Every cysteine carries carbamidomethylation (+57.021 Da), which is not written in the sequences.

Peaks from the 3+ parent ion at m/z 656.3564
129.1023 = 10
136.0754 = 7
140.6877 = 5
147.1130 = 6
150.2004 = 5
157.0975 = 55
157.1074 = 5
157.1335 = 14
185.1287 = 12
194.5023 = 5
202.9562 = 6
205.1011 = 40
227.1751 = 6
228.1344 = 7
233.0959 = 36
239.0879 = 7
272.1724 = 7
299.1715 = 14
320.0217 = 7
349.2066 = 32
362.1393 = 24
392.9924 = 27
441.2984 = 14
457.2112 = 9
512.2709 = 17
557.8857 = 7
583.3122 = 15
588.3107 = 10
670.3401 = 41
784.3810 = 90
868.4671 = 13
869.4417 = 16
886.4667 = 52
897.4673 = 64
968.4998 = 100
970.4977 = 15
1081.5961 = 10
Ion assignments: y_1 = 147.11 | y_3 = 349.21 | y_4 = 512.27 | y_5 = 583.31 | y_6 = 670.34 | y_7 = 784.38 | y_8 = 897.47 | y_9 = 968.50 | y_10 = 1081.60 | b_2 = 233.10 | b_3 = 362.14 | b_5 = 588.31 | b_8 = 886.47 | y_1-18 = 129.10 | b_4-18 = 457.21 | b_8-18 = 868.47 | b_8-17 = 869.44 | a_2 = 205.10 | internal AI-28 = 157.13 | internal AI = 185.13 | internal LL = 227.18 | internal IN = 228.13 | internal INA = 299.17 | Imm-Y = 136.08
Peptide call: TMELLINAIAINSAYTTK
Confidence: 0.99
Runners-up: none
Molecular formula: C87H147N21O28S
Monoisotopic mass: 1966.0445 Da
Mass error: +1.5 ppm
Taxon: Homo sapiens
Stretches of unproven order: T1-M2, I6-A8

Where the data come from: Organism: Homo sapiens. Cleaved with trypsin. Acquired with HCD fragmentation.